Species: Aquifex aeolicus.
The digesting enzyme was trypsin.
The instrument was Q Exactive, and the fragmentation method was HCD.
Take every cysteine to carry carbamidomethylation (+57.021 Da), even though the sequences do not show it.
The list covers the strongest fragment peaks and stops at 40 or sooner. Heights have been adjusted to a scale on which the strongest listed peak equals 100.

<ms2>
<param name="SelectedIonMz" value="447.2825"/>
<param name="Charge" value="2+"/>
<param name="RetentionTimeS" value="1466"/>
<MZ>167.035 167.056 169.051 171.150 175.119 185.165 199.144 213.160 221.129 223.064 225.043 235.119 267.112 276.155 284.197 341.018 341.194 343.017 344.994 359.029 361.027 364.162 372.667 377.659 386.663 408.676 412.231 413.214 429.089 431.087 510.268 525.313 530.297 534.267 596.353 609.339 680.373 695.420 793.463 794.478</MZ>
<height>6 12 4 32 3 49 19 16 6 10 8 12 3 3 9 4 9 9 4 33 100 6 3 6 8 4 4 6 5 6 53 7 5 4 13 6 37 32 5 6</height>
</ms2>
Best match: VVVALAHGK
ID confidence: almost certain
PTMs: none; Elemental formula: C41H72N12O10; Explained intensity: 22%; Cleavages seen: 5 of 8; Residues whose order the peaks leave open: H7-K9
Peak identities: 695.420 = y7; 171.150 = a2; 199.144 = b2; 596.353 = y6; 341.194 = y3; 284.197 = internal VAL; 525.313 = y5; 412.231 = y4